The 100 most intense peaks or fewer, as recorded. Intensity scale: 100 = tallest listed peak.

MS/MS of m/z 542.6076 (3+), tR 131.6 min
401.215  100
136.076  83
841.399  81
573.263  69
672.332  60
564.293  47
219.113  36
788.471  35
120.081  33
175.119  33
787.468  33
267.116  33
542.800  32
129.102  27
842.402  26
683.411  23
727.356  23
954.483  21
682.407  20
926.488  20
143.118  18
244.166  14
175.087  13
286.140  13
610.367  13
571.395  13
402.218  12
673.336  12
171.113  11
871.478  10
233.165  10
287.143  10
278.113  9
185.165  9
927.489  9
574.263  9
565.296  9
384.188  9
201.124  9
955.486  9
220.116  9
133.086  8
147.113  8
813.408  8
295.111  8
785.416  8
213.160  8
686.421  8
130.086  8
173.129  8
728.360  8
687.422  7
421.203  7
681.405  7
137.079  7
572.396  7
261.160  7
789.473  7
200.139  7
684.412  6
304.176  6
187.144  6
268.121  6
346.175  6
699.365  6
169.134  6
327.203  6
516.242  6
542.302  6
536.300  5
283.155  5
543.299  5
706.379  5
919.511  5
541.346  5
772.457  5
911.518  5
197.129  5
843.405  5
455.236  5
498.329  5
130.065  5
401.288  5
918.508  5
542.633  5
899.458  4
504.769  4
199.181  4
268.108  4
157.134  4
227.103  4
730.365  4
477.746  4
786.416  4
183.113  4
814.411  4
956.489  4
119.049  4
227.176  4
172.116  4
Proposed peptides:
* RFPYYNIVGDPER, 99%
Modified residues: none
Theoretical neutral mass: 1624.7998 Da
Precursor error: +0.7 ppm
Cleavages seen: 9 of 12
Assigned peaks: y3 (401.215); Y immonium (136.076); b6 (841.399); y5 (573.263); y6 (672.332); b4 (564.293); F immonium (120.081); y1 (175.119); b6 13C (842.402); b5 (727.356); b7 (954.483); a7 (926.488); y3 13C (402.218); y6 13C (673.336); internal YN (278.113); internal IV-CO (185.165); a7 13C (927.489); y5 13C (574.263); b4 13C (565.296); y3-NH3 (384.188); b7 13C (955.486); parent^2+ (813.408); y7 (785.416); internal IV (213.160); b5 13C (728.360); b6^2+ (421.203); Y immonium 13C (137.079); b2 (304.176); a5 (699.365); internal NIV (327.203); y4 (516.242); a4 (536.300); b6 13C2 (843.405); y8 (899.458); internal PE (227.103); b7^2+ (477.746); y7 13C (786.416); b7 13C2 (956.489)

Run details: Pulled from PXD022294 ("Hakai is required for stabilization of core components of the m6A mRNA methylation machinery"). Derived from Drosophila melanogaster. Experimental condition: strain: S2R+; material: cells; genotype: control knockdown (lacZ dsRNA). Digestion: trypsin. For these measurements the instrument was Q Exactive Plus and fragmentation was done by HCD.